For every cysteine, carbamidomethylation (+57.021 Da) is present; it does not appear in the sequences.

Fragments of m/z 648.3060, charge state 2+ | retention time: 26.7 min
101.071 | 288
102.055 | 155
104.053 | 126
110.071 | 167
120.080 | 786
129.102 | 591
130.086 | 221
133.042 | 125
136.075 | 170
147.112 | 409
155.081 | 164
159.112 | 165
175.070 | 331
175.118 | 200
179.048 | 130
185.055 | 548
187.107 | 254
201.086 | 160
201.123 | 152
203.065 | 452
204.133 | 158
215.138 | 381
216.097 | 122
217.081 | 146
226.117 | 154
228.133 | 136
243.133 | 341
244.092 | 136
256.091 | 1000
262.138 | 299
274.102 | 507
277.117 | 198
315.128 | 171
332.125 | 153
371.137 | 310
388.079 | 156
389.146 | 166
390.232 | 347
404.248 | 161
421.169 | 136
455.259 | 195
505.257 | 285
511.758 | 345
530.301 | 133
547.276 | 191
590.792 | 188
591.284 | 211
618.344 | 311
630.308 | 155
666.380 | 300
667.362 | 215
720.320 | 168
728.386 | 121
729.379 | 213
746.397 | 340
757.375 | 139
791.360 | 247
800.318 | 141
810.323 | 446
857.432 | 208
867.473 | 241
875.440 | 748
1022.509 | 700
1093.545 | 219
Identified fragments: 101.071 Imm-Q, 102.055 Imm-E, 120.080 Imm-F, 129.102 y1-H2O, 130.086 y1-NH3, 147.112 y1, 175.070 a2, 185.055 b2-H2O, 203.065 b2, 256.091 b3-H2O, 262.138 y2, 274.102 b3, 277.117 internal-FE, 390.232 y3, 421.169 b4, 505.257 y4, 511.758 y8++, 547.276 y9++, 590.792 y10++, 618.344 y5, 728.386 y6-H2O, 729.379 y6-NH3, 746.397 y6, 857.432 y7-H2O, 875.440 y7, 1022.509 y8, 1093.545 y9
Top hit: DSAFEQLDKDK
Certainty: 99%
Other possibilities: -
Modifications: none | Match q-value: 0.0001 | Protein: Calcium-binding protein LPS1-alpha-like (LOC116299632, A0A6P8IDD9) | Position in protein: 131-141 | Specificity: one end was not made by the enzyme | Order not shown by the fragments: none

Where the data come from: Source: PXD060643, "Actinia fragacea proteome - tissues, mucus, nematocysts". Sample origin: Actinia fragacea. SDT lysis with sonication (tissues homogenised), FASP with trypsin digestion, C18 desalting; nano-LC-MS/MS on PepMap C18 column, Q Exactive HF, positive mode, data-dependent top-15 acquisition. The sample: extract: SDT buffer protein extract, trypsin digest. The protease used was trypsin. Measured on Q Exactive HF (HCD).